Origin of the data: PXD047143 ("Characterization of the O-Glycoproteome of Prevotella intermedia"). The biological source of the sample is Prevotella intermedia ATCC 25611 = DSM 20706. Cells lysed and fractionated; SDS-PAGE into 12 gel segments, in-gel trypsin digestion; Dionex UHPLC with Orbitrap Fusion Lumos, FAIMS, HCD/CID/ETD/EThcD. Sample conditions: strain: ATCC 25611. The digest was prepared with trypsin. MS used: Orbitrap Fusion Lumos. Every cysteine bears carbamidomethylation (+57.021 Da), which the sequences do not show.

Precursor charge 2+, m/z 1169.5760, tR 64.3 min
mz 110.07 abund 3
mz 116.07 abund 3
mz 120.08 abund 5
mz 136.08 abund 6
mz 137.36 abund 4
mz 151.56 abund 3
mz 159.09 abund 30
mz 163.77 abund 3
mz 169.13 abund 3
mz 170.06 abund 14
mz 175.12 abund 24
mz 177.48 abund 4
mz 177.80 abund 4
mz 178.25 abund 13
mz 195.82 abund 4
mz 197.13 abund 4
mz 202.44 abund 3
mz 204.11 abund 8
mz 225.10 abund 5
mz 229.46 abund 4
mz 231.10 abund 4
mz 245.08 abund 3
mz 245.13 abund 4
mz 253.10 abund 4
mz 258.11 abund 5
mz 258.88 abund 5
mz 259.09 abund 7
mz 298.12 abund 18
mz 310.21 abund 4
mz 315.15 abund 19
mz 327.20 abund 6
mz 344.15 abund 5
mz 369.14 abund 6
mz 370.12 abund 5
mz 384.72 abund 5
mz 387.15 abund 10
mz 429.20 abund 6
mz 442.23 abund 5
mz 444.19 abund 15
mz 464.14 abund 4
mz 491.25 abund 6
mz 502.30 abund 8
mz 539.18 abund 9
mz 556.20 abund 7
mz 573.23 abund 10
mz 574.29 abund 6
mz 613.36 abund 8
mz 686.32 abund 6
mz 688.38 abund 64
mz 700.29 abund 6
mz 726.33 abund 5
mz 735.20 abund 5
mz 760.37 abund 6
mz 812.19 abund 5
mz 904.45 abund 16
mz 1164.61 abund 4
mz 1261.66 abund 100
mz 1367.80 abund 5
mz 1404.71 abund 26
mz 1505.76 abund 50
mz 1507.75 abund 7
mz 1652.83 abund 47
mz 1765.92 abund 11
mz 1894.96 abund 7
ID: WQEELFTE(+14.02)PFITDWVIDR
Certainty: fairly confident
PTMs: methylation on E8
Elemental formula: C111H156N24O32
Precursor error: +2.4 ppm
Intensity explained: 73%
Bond coverage: 12 of 17
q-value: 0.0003
Order not shown by the fragments: W1-Q2, F10-I11, T12-D13, V15-D17
Peak annotations:
175.12 → y1
502.30 → y4
688.38 → y5
904.45 → y7
1164.61 → y9
1261.66 → y10
1404.71 → y11
1505.76 → y12
1652.83 → y13
1765.92 → y14
1894.96 → y15
315.15 → b2
444.19 → b3
573.23 → b4
686.32 → b5
574.29 → y9-NH3²⁺
298.12 → b2-NH3
556.20 → b4-NH3
231.10 → internal EE-CO
245.13 → internal PF
258.11 → internal QE
259.09 → internal EE
369.14 → internal QEE-H2O
387.15 → internal QEE
491.25 → internal ELFT
760.37 → internal PFITDW
120.08 → imm. F
159.09 → imm. W